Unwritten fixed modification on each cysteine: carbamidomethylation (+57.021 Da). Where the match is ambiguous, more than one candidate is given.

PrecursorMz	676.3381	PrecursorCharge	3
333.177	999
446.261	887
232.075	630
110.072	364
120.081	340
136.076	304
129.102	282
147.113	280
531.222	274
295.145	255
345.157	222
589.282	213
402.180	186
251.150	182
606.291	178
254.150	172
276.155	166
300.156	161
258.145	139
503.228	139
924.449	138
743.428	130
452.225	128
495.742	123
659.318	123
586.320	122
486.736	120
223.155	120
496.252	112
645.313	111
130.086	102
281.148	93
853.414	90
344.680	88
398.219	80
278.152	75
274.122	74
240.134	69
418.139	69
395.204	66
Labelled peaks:
147.11,y1 +K
278.15,y2 +M
853.41,y7
924.45,y8 +A
251.15,b2 +HL
452.23,b4 +SN
589.28,b5 +H
295.15,b5++
344.68,b6++ +V
395.20,b7++ +T
495.74,b9++ +NS
645.31,b12++ +LAD
129.10,y1-H2O
130.09,y1-NH3
486.74,b9-H2O++
223.16,a2
300.16,int(LAD)
110.07,Imm-H
120.08,Imm-F
Proposed peptide: HLSNHVTNSLADLEAFMK [0.99]
Modifications: none
Formula: C88H139N25O28S
Monoisotopic mass: 2025.9942 Da
From protein: Dynein axonemal heavy chain 17 (DNAH17, Q9UFH2)
Measured neutral mass: 2025.992 Da
Residues whose order the peaks leave open: H1-L2, S3-N4, N8-S9, L13-F16

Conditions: organism=Homo sapiens. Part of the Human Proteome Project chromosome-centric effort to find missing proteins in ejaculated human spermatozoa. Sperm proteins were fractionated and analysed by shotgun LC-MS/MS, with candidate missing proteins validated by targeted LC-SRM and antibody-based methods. The sample: material: ejaculated spermatozoa. Peptides were generated by digestion with trypsin. Note that fragmentation was by HCD.